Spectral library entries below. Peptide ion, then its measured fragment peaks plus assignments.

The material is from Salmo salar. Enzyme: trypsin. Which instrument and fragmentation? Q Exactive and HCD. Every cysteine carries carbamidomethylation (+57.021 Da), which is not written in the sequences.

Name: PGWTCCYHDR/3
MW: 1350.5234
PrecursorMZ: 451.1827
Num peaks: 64
104.054 6
110.072 46 H immonium
116.017 11
116.071 6
119.082 18
120.081 8
127.087 33 a2
129.103 36
130.065 48
130.086 10
132.081 45
133.043 42 C(cam) immonium
136.076 50 Y immonium
147.113 24
155.082 28 b2
158.093 8 y1-17
159.092 88 W immonium
167.093 52
170.060 11
173.129 37
175.119 100 y1
178.065 8
186.124 13
187.072 7
187.087 21
199.087 9
201.124 12
214.106 12 y3^2
216.114 47 GW-28 internal
221.103 7
228.098 7
244.108 46 GW internal
244.165 7
249.099 25
260.196 16
262.086 7 TC internal
290.146 36 y2
301.131 8 YH internal
320.147 6
341.164 9 b3
357.717 6
410.177 6 y3-17
412.161 10
427.205 47 y3
441.243 10
447.157 9 y6-17^2
455.668 22 y6^2
459.237 7
497.187 7 y7-18^2
502.303 7
506.194 34 y7^2
590.270 38 y4
590.719 11 y8-17^2
627.746 11 y9^2
640.273 6
705.413 7
733.268 6 y5-17
750.299 40 y5
789.349 6
893.296 7 y6-17
910.330 35 y6
912.314 6
1011.377 38 y7
1013.363 6
P(correct): 0.99

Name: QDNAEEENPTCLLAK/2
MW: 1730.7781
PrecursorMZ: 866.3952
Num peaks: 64
102.055 3 E immonium
129.102 11 y1-18
130.086 10 y1-17
138.055 2
147.113 25 y1
158.092 3 NA-28 internal
173.092 2 AE-28 internal
186.087 3 NA internal
200.139 4 y2-18
201.087 14 AE internal
218.150 30 y2
226.081 2 b2-18
227.066 9 b2-17
241.081 14 EE-18 internal
244.092 3 b2
259.092 17 EE internal
274.121 2 CL internal
296.087 4
298.102 4
313.114 4
315.129 4 NAE internal
323.099 6
324.081 3
330.129 4 AEE internal
331.233 16 y3
341.108 100 b3-17
349.114 5
352.111 2
355.123 4 EEN-18 internal
359.138 6 PTC internal
367.124 8
370.123 4 EEE-18 internal
373.135 5 EEN internal
381.213 2
384.151 23
387.205 2 CLL internal
388.134 3 EEE internal
394.134 5
395.119 3
412.145 67 b4-17
412.202 2
444.317 9 y4
472.224 6 PTCL internal
478.154 4
496.168 8
506.152 4
513.197 2
523.176 2
524.162 14
541.189 15 b5-17
585.305 5 PTCLL internal
604.349 7 y5
635.193 2
653.203 2
656.342 5 PTCLLA internal
670.225 3 b6-17
705.392 3 y6
802.447 47 y7
916.491 21 y8
1027.515 2 y9-18
1045.529 11 y9
1156.554 2 y10-18
1174.571 12 y10
1303.589 3
P(correct): 0.95